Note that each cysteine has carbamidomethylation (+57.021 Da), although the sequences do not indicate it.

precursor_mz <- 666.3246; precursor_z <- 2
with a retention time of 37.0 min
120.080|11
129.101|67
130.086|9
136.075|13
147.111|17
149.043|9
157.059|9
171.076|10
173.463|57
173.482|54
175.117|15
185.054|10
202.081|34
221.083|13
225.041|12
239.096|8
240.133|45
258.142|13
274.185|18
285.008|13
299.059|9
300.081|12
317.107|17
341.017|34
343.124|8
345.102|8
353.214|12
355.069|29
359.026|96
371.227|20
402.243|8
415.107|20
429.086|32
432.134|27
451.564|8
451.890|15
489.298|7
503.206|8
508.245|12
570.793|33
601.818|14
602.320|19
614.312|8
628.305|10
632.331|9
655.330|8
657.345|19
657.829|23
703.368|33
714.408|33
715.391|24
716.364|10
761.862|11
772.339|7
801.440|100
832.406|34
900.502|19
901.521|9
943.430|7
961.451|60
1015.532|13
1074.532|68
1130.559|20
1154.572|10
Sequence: SNDDVSGPATQLK
Reliability: near certain
Elemental formula: C54H90N16O23
Precursor error: -1.4 ppm
Explained intensity: 30%
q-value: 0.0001
Fragment matches:
y(1) +K 147.111
y(4) +TQL 489.298
y(7) +GPA 714.408
y(8) +S 801.440
y(9) +V 900.502
y(10) +D 1015.532
y(11) +D 1130.559
b(2) +SN 202.081
b(3) +D 317.107
b(4) +D 432.134
y(1)-H2O 129.101
y(1)-NH3 130.086
y(3)-NH3 371.227
b(2)-NH3 185.054
b(3)-NH3 300.081
b(4)-NH3 415.107
internal NDD 345.102
Probable co-eluting peptide: EKLEETAENLR/2 at m/z 666.34, with y(1) 175.117, b(2) 258.142, y(3) 402.243, y(5) 602.320, y(6) 703.368, y(7) 832.406, y(8) 961.451, y(9) 1074.532

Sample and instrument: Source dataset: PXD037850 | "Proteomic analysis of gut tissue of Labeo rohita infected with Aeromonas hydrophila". Origin (species): Labeo rohita. Sample details: material: intestine tissue; treatment: vehicle (PBS injection); time: 48 hours post infection. The proteins underwent trypsin digestion. Instrument = Orbitrap Fusion; fragmentation = HCD.